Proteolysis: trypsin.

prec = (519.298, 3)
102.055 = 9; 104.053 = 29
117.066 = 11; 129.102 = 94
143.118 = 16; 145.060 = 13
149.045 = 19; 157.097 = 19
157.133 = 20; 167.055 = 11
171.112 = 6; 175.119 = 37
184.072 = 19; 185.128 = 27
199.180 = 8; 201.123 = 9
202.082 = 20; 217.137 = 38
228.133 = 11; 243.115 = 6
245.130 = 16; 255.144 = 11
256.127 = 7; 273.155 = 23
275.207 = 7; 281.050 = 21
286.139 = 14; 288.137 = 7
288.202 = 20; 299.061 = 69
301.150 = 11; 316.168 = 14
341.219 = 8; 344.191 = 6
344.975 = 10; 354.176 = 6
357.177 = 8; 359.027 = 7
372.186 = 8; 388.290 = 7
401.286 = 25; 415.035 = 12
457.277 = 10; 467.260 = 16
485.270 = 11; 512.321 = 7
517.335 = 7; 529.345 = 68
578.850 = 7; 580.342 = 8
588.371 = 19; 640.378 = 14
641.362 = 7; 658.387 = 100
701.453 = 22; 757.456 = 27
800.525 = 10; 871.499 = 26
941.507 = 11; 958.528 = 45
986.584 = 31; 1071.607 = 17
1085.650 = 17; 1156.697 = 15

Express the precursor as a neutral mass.
1554.872 Da, found by subtracting 1.00728 from the m/z and multiplying the difference by 3.

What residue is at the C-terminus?
It is arginine (R).

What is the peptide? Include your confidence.
GSGVALLSNVEQLLR
Probability correct: 99%

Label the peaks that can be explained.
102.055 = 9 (imm. E); 104.053 = 29 (?)
117.066 = 11 (a2); 129.102 = 94 (int. GV-CO)
143.118 = 16 (int. VA-CO); 145.060 = 13 (b2)
149.045 = 19 (?); 157.097 = 19 (int. GV)
157.133 = 20 (int. AL-CO); 167.055 = 11 (?)
171.112 = 6 (int. VA); 175.119 = 37 (y1)
184.072 = 19 (b3-H2O); 185.128 = 27 (int. AL)
199.180 = 8 (?); 201.123 = 9 (int. LS)
202.082 = 20 (b3); 217.137 = 38 (?)
228.133 = 11 (int. GVA); 243.115 = 6 (?)
245.130 = 16 (?); 255.144 = 11 (?)
256.127 = 7 (?); 273.155 = 23 (a4)
275.207 = 7 (?); 281.050 = 21 (?)
286.139 = 14 (?); 288.137 = 7 (?)
288.202 = 20 (y2); 299.061 = 69 (?)
301.150 = 11 (b4); 316.168 = 14 (?)
341.219 = 8 (int. GVAL); 344.191 = 6 (a5)
344.975 = 10 (?); 354.176 = 6 (b5-H2O)
357.177 = 8 (int. VEQ); 359.027 = 7 (?)
372.186 = 8 (b5); 388.290 = 7 (?)
401.286 = 25 (y3); 415.035 = 12 (?)
457.277 = 10 (a6); 467.260 = 16 (b6-H2O)
485.270 = 11 (b6); 512.321 = 7 (y4-NH3)
517.335 = 7 (?); 529.345 = 68 (y4)
578.850 = 7 (?); 580.342 = 8 (b7-H2O)
588.371 = 19 (?); 640.378 = 14 (y5-H2O)
641.362 = 7 (y5-NH3); 658.387 = 100 (y5)
701.453 = 22 (?); 757.456 = 27 (y6)
800.525 = 10 (?); 871.499 = 26 (y7)
941.507 = 11 (y8-NH3); 958.528 = 45 (y8)
986.584 = 31 (?); 1071.607 = 17 (y9)
1085.650 = 17 (?); 1156.697 = 15 (?)

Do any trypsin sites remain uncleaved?
No, none.